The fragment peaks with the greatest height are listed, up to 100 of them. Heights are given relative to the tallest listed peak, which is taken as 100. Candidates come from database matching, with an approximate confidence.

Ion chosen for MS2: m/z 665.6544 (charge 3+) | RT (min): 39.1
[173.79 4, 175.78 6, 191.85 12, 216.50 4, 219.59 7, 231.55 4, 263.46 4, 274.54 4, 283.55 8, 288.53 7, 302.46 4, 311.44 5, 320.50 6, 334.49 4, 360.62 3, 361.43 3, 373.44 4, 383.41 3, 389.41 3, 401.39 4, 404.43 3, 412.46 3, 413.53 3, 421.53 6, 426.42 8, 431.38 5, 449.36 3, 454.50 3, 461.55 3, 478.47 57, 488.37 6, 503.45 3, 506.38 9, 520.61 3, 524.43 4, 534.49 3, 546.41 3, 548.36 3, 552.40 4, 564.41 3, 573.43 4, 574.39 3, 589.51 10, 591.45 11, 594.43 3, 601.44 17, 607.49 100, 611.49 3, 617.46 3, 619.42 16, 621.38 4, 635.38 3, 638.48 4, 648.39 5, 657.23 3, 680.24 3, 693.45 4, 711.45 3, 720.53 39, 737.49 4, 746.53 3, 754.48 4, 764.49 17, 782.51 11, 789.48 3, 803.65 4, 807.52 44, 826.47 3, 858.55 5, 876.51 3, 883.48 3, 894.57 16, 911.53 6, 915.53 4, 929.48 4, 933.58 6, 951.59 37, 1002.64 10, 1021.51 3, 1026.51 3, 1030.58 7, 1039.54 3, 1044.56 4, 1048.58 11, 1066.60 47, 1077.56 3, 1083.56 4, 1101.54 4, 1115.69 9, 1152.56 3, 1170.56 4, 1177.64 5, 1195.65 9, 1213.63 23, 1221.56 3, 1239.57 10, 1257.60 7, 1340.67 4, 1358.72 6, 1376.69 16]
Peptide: AFTEGIYFDGSSIEGFVR
Probability correct: 0.99
Other contenders: none
Calculated mass: 1993.9422 Da | Precursor error: -0.4 ppm | Cleavages seen: 10 of 17 | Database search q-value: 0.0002
Identified fragments: y5 or y11++ (607.49); y4 (478.47); y10 (1066.60); y7 (807.52); y6 (720.53); y9 (951.59); y11 (1213.63); b7-H2O (764.49); b6-H2O (601.44); b6 (619.42); y8 (894.57); y12 (1376.69); b7 (782.51); a6 (591.45); y10-H2O (1048.58); y5-H2O (589.51); y11-H2O (1195.65); b5 (506.38); b12-H2O (1257.60); b8 (929.48); b10 (1101.54); b10-H2O (1083.56); b9 (1044.56); y7-H2O (789.48); b9-H2O (1026.51); b4 (449.36); y8-H2O (876.51)

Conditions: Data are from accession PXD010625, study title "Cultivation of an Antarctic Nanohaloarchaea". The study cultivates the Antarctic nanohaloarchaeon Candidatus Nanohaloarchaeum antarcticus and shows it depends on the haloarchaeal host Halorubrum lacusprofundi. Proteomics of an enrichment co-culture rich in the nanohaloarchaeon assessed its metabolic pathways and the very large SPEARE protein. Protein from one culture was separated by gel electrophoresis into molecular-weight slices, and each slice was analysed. Sample conditions: run type: fraction series; organism: Candidatus Nanohaloarchaeum antarcticus with Halorubrum lacusprofundi (enrichment co-culture); material: cells (whole cell protein extract); extract: SDS-PAGE gel slice, in-gel trypsin digest; fraction: gel slice 52-95 kDa. Digestion enzyme: trypsin. Acquisition instrument: Orbitrap Fusion Lumos. Fragment m/z values are accurate only to about 0.5.